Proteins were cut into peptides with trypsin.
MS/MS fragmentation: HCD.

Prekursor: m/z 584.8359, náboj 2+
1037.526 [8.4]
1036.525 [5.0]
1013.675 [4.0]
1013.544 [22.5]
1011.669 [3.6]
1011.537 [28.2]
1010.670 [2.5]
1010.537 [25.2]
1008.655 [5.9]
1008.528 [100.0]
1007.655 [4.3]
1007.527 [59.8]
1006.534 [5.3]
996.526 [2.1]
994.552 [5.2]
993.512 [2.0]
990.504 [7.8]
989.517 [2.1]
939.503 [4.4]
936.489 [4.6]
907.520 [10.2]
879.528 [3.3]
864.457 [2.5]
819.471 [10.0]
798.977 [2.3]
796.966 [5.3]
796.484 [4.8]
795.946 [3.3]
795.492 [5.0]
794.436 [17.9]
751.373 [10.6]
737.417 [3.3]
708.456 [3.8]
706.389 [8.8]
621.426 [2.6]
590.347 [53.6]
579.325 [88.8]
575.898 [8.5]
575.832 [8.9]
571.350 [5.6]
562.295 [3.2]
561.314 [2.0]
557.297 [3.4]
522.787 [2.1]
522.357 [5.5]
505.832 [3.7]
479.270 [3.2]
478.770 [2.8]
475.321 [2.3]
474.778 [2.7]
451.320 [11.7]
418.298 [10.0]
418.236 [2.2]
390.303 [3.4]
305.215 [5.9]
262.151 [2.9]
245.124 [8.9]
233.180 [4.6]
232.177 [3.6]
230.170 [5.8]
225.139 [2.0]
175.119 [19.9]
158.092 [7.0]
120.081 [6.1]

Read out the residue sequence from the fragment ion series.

The 2+ precursor ion, m/z 584.8359, has neutral mass 1167.657 Da.

Starting from water plus a proton (19.018), the y series reads from the C-terminus:
y1 175.119: +156.101 = R
y2 262.151: +87.032 = S
y? 579.325: +317.174 = a gap, left open
y? 751.373: +172.048 = possibly D + G
Last y -> MH+ (whole peptide): 417.29 = L/I with the terminal +304.21

b ladder (N-terminus first), start = proton (1.007):
b1 418.298: +417.291 = L/I with the terminal +304.21
b2 475.321: +57.023 = G
b3 590.347: +115.026 = D
b4 737.417: +147.070 = F
b5 794.436: +57.019 = G
b6 907.520: +113.084 = L/I
b7 994.552: +87.032 = S
Subtracting water and the last b ion from MH+: 156.10 = R

Peptide matched to the spectrum: [+304.2071]-LGDFGLSR, computed mass 1167.657 Da. Note that the steps do not separate L from I.

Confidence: 99%
Explained peaks: 120.081 = imm F, 158.092 = y1-NH3+, 175.119 = y1+, 245.124 = y2-NH3+, 262.151 = y2+, 305.215 = cleaved tag, 390.303 = a1+, 418.298 = b1+, 475.321 = b2+, 561.314 = y5-H2O+, 562.295 = y5-NH3+, 575.832 = prec-H2O++, 579.325 = y5+, 590.347 = b3+, 737.417 = b4+, 751.373 = y7+, 794.436 = b5+, 879.528 = a6+, 907.520 = b6+, 994.552 = b7+